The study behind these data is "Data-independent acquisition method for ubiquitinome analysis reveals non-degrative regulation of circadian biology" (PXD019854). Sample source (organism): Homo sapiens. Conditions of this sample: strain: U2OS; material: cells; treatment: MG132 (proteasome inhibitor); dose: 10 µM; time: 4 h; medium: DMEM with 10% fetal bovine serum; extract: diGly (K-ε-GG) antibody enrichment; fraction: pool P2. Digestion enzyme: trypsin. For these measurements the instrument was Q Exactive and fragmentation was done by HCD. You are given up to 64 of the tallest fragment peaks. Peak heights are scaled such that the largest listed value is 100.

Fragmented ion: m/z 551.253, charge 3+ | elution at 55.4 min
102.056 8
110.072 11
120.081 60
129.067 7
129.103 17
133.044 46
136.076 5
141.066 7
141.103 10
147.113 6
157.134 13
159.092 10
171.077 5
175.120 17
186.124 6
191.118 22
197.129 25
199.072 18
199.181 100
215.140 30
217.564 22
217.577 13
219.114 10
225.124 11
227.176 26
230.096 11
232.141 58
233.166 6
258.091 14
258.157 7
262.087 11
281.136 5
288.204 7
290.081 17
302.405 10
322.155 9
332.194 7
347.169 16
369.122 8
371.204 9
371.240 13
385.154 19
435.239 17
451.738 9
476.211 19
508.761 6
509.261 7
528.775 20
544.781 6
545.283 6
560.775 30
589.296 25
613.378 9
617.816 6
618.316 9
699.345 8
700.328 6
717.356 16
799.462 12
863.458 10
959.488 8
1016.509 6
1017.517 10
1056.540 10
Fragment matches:
y1 +R	175.120
y2 +M(ox)	322.155
y3 +L	435.239
y5 +WK(gg)	863.458
y7++ +PC(cam)	560.775
y2-CH4SO	258.157
y3-CH4SO	371.240
y4-CH4SO	613.378
y5-CH4SO	799.462
y6-CH4SO	959.488
y7-CH4SO	1056.540
y7-CH4SO++	528.775
b2-H2O	225.124
b3-H2O	385.154
a1	102.056
a2	215.140
imm(C(cam))	133.044
imm(W)	159.092
Candidate peptides:
1) ELC(cam)EPC(cam)WK(gg)LM(ox)R, 99%
PTMs: carbamidomethylation on C3, carbamidomethylation on C6, a diglycine remnant of ubiquitin on K8 and oxidation on M10
Molecular formula: C69H110N20O21S3
Calculated monoisotopic mass: 1650.7317 Da
Share of listed intensity explained: 29%
Measured neutral mass: 1650.737 Da
Stretches of unproven order: E1-E4, P5-C6, W7-K8